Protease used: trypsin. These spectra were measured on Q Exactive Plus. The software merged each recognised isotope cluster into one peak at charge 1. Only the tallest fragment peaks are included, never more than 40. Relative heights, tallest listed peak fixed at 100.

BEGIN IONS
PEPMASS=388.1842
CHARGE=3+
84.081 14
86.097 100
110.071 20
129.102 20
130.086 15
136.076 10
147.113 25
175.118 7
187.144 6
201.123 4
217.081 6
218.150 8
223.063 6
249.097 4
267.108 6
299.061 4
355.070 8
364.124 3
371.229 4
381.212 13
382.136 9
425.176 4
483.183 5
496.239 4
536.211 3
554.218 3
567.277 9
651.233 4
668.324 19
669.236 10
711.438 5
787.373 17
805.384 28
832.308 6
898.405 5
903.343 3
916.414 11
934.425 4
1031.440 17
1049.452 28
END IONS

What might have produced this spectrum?
IDEHTADYAK [confident, 99%]

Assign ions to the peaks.
147.113 y1+; 218.150 y2+; 381.212 y3+; 496.239 y4+; 567.277 y5+; 668.324 y6+; 805.384 y7+; 934.425 y8+; 1049.452 y9+; 129.102 y1-H2O+; 130.086 y1-NH3+; 787.373 y7-H2O+; 916.414 y8-H2O+; 1031.440 y9-H2O+; 201.123 a2+; 249.097 internal-EH-H2O; 267.108 internal-EH; 364.124 internal-DEH-H2O; 382.136 internal-DEH; 425.176 internal-HTAD; 483.183 internal-DEHT; 84.081 immonium K-NH3; 86.097 immonium L/I; 110.071 immonium H; 136.076 immonium Y

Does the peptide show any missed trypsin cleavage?
Zero.